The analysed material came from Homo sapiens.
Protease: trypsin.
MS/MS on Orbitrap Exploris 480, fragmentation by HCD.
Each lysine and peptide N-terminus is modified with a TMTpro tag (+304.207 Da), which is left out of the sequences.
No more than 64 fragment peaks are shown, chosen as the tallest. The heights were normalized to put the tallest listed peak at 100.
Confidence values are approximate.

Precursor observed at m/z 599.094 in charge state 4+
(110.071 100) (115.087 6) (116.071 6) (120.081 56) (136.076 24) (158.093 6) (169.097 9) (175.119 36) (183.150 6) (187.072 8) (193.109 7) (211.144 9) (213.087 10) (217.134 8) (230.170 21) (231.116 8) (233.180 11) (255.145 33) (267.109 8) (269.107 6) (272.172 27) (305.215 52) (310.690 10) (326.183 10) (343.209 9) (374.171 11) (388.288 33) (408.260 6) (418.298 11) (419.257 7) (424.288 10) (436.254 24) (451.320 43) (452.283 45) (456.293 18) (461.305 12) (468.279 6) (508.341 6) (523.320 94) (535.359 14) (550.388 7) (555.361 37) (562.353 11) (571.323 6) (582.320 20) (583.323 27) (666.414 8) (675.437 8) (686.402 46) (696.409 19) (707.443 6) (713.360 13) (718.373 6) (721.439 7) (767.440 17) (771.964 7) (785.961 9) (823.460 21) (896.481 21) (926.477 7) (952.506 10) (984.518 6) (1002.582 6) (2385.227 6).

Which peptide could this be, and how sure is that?
FAPFEIKEHMVLAPR 0.99

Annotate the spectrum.
110.071 -> imm(H), 523.320 -> b2+, 120.081 -> imm(F), 305.215 -> whole tag, 686.402 -> y6+, 452.283 -> b1+, 555.361 -> y5+, 175.119 -> y1+, 255.145 -> y2-NH3+, 272.172 -> y2+, 823.460 -> y7+, 896.481 -> b5+, 456.293 -> y4+, 767.440 -> b4+, 374.171 -> int PFE, 562.353 -> int KE, 424.288 -> a1+, 952.506 -> y8+, 326.183 -> y3-NH3+, 169.097 -> int AP, 785.961 -> b8++, 343.209 -> y3+, 267.109 -> int EH, 675.437 -> int EIK, 231.116 -> int MV, 721.439 -> b7++, 158.093 -> y1-NH3+, 269.107 -> int HM